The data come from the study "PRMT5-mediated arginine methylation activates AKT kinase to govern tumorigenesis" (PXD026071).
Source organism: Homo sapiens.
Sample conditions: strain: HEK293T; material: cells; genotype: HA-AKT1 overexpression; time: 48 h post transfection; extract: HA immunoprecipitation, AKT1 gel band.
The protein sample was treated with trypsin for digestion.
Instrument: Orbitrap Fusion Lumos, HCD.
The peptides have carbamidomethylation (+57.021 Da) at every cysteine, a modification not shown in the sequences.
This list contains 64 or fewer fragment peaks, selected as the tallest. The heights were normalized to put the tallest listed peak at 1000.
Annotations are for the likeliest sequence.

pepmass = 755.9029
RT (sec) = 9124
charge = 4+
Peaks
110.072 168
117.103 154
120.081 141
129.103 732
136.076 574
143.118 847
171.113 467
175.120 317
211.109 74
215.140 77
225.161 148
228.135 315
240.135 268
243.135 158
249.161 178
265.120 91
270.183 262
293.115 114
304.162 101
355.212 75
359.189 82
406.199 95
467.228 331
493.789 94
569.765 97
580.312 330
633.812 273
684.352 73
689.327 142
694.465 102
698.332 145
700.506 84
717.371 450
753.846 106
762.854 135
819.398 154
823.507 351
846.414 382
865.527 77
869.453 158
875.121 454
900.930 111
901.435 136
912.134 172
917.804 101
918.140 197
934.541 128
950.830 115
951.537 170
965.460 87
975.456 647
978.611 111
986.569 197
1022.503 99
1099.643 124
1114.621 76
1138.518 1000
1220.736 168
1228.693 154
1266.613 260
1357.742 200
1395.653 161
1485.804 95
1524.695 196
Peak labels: 175.120 y1 | 304.162 y2 | 467.228 y3 | 580.312 y4 | 717.371 y5 | 359.189 y5++ | 846.414 y6 | 975.456 y7 | 1138.518 y8 | 569.765 y8++ | 1266.613 y9 | 633.812 y9++ | 1395.653 y10 | 698.332 y10++ | 1524.695 y11 | 762.854 y11++ | 819.398 y12++ | 900.930 y13++ | 965.460 y14++ | 875.121 y20+++ | 917.804 y21+++ | 950.830 y22+++ | 171.113 b2 | 270.183 b3 | 865.527 b8 | 978.611 b9 | 1220.736 b11 | 689.327 y10-H2O++ | 753.846 y11-H2O++ | 143.118 a2 | 215.140 internal LE-CO | 228.135 internal VQ | 243.135 internal LE | 265.120 internal EY-CO | 293.115 internal EY | 355.212 internal PTR | 406.199 internal LEY | 694.465 internal PTRLLL | 110.072 H immonium | 136.076 Y immonium | 901.435 y13++ M+1 | 918.140 y21+++ M+1
Plausible peptides:
* GLVQPTRLLLEYLEEKYEEHLYER, firm, 99%
Modified residues: none; Error: +5.6 ppm; Backbone bonds with an ion: 19 of 23; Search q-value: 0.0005; Source protein: Glutathione S-transferase class-mu 26 kDa isozyme (P08515); Location: 12-35; Species: Schistosoma japonicum; Order not shown by the fragments: G1-L2, P5-L8